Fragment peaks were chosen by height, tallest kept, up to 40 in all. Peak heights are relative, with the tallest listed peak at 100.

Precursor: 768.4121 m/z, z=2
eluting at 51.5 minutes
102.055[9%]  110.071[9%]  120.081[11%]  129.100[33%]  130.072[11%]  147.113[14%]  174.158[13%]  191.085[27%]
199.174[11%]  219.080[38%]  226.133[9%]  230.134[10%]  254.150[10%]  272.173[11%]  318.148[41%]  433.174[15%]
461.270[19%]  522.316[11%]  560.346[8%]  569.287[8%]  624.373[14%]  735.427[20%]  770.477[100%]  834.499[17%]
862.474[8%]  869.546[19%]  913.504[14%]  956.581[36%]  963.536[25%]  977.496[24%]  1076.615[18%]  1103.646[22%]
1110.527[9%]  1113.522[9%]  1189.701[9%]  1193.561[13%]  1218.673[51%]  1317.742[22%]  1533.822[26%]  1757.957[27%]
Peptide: M[+15.9949]AVDFSVPLVTNVK [99%]
Mods: oxidation on M1
Calculated monoisotopic mass: 1534.8065 Da
Precursor error: +2.0 ppm
Share of listed intensity explained: 56%
Measured neutral mass: 1534.810 Da
Annotated peaks: 120.081 F immonium, 147.113 y1, 191.085 a2, 219.080 b2, 254.150 b3-CH4SO, 318.148 b3, 433.174 b4, 461.270 y4, 560.346 y5, 624.373 internal-PLVTNV, 770.477 y7, 869.546 y8, 956.581 y9, 1103.646 y10, 1218.673 y11, 1317.742 y12

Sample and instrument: Peptides were produced with trypsin as the protease.